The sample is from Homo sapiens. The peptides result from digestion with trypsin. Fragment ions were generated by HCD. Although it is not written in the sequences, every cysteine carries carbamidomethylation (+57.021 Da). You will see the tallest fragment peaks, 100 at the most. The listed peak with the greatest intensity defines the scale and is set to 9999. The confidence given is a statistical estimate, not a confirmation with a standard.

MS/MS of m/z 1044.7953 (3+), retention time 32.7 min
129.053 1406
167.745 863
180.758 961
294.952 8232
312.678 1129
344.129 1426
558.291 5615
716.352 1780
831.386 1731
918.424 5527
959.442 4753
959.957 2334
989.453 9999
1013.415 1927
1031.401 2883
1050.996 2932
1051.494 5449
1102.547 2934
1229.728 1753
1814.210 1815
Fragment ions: y5 = 558.291, y7 +GT = 716.352, y8 +D = 831.386, y9 +S = 918.424, y10 +A = 989.453, y11 +I = 1102.547, y21++ = 1050.996, b9 = 1031.401, internal-PMD = 344.129, y21++ M+1 = 1051.494
First choice: EESPMDVDQPSPSAQDTQSIASDGTPQGEK at M+1
P(correct): 0.40
Alternatives: EESPMDVDQPSPSAQDTQ(deam)SIASDGTPQGEK - 0.10; EESPMDVDQPSPSAQ(deam)DTQSIASDGTPQGEK - 0.05; something unlisted - 0.45
Precursor neutral mass: 3131.364 Da (M+1 peak)